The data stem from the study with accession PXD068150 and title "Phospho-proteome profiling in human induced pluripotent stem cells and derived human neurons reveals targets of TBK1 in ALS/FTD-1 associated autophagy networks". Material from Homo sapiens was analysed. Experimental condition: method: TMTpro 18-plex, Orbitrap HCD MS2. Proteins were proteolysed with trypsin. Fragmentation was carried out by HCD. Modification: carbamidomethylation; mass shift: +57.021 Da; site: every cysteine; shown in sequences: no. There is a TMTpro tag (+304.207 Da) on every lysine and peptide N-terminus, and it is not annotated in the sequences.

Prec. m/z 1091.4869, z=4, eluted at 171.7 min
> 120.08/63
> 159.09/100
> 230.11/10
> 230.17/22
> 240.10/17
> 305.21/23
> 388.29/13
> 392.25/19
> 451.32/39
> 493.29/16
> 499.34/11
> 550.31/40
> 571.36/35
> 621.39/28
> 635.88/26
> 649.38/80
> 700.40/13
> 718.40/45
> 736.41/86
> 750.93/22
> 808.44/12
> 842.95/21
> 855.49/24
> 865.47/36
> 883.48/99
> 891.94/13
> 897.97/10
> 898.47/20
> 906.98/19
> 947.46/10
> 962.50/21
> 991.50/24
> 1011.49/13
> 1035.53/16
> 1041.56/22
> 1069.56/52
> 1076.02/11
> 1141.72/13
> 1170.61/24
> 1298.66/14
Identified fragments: {"Imm-F": 120.08, "Imm-W": 159.09, "TQ internal": 230.11, "whole tag": 305.21, "b1": 392.25, "y1": 451.32, "b2": 493.29, "y3++": 499.34, "b3": 550.31, "y5++": 571.36, "a4": 621.39, "y6++": 635.88, "b4": 649.38, "y7++": 700.40, "b5-H2O": 718.40, "b5": 736.41, "y8++": 750.93, "y9++": 808.44, "y10-H3PO4++": 842.95, "a6": 855.49, "b6-H2O": 865.47, "b6": 883.48, "y10++": 891.94, "y11-H3PO4++": 906.98, "y11-NH3++": 947.46, "y12-NH3++": 1011.49, "y13-H3PO4++": 1035.53, "a7": 1041.56, "b7": 1069.56, "y5": 1141.72, "b8": 1170.61, "b9": 1298.66}
Peptide matches: {"STGVSFWTQDS[Phospho]DENEQEQQS[Phospho]DTEEGSNKK": "confident, 98%"}
Modified residues: phosphorylation on S11 and phosphorylation on S20
Chemical formula: C157[13C]21H277N41[15N]6O75P2
Mass error: -2.8 ppm
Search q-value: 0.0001
Source protein: Protein phosphatase 1 regulatory subunit 12A (PPP1R12A, O14974)
Species: Homo sapiens
Residues whose order the peaks leave open: D10-Q19, G25-S26, N27-K28